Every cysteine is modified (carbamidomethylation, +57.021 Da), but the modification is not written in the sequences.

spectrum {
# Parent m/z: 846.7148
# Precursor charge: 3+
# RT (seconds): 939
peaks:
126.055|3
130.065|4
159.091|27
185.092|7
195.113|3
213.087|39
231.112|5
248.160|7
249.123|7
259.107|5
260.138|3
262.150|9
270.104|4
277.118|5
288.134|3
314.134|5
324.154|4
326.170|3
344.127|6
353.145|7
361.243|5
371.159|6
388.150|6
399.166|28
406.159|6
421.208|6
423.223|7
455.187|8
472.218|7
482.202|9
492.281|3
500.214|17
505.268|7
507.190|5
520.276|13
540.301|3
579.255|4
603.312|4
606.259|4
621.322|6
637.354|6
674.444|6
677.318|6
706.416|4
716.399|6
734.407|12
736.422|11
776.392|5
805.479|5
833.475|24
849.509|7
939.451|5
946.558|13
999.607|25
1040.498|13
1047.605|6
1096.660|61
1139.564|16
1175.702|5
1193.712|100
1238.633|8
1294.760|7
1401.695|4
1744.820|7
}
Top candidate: EFEMWAPDMYVVTYVGDKDSR
Estimated confidence: 99%
Chemical formula: C114H164N26O36S2
Theoretical neutral mass: 2537.1243 Da
Precursor error: -0.7 ppm
Explained intensity: 23%
Backbone bonds with an ion: 12 of 20
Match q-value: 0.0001
Order not shown by the fragments: E1-F2, M4-A6, P7-M9, G16-D17, K18-D19, S20-R21
Annotation: 262.150 [y2]; 505.268 [y4]; 677.318 [y6]; 776.392 [y7]; 939.451 [y8]; 1040.498 [y9]; 1139.564 [y10]; 1238.633 [y11]; 1401.695 [y12]; 1744.820 [y15]; 277.118 [b2]; 406.159 [b3]; 259.107 [b2-H2O]; 388.150 [b3-H2O]; 249.123 [a2]; 344.127 [int(PDM)]; 421.208 [int(TYVG)]; 507.190 [int(PDMY)]; 606.259 [int(PDMYV)]; 159.091 [imm. W]

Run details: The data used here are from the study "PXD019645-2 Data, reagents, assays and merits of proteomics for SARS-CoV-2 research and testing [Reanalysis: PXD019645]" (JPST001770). Digest: trypsin. Data acquired on Orbitrap Fusion Lumos.